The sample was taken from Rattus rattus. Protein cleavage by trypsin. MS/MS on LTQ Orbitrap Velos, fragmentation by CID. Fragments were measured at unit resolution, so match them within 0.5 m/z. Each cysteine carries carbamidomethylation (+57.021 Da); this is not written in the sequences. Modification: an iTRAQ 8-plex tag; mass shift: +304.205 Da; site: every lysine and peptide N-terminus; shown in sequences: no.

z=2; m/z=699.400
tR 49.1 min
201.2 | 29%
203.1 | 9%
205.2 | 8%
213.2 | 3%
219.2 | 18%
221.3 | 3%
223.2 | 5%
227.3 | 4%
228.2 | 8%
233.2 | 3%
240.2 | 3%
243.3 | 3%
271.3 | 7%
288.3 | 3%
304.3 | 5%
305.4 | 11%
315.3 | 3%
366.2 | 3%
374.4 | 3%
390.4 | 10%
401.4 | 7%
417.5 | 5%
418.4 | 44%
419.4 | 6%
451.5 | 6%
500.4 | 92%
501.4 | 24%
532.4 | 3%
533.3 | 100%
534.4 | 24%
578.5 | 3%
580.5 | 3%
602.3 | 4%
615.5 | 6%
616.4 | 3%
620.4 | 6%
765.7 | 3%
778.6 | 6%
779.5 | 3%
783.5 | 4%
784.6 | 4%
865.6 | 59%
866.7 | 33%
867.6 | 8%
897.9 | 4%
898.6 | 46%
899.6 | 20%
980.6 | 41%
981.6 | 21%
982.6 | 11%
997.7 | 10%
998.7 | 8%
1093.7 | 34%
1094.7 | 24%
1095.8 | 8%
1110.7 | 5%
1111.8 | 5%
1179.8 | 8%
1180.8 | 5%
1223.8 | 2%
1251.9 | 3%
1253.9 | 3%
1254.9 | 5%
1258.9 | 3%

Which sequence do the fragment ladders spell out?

The precursor is at m/z 699.400, its charge is 2+, and its neutral mass is 1396.785 Da.

y ladder, starting at 19.018 for water plus a proton, read from the C-terminus:
y2 288.3: +269.3 = a gap consistent with L/I + R
y3 401.4: +113.1 = L/I
y4 500.4: +99.0 = V
y5 615.5: +115.1 = D
y6 778.6: +163.1 = Y
y7 865.6: +87.0 = S
y8 980.6: +115.0 = D
What remains between the final y ion and the whole peptide (MH+)? 417.2 = L/I with the terminal +304.21

b ladder, read from the N-terminal end, beginning with a proton (1.007):
b1 418.4: +417.4 = L/I with the terminal +304.21
b2 533.3: +114.9 = D
b3 620.4: +87.1 = S
b4 783.5: +163.1 = Y
b5 898.6: +115.1 = D
b6 997.7: +99.1 = V
b7 1110.7: +113.0 = L/I
b8 1223.8: +113.1 = L/I
From the final b ion to the whole peptide (MH+ minus water): 156.0 = R

The peptide comes out as IDSYDVIIR, calculated mass 1396.787 Da. Telling L from I takes more than these masses.

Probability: 0.99
Peak labels: 288.3 y2, 401.4 y3, 500.4 y4, 615.5 y5, 778.6 y6, 865.6 y7, 980.6 y8, 418.4 b1, 533.3 b2, 620.4 b3, 783.5 b4, 898.6 b5, 997.7 b6, 1110.7 b7, 1223.8 b8, 271.3 y2-NH3, 390.4 a1, 419.4 b1 13C, 501.4 y4 13C, 534.4 b2 13C, 616.4 y5 13C, 779.5 y6 13C, 866.7 y7 13C, 899.6 b5 13C, 981.6 y8 13C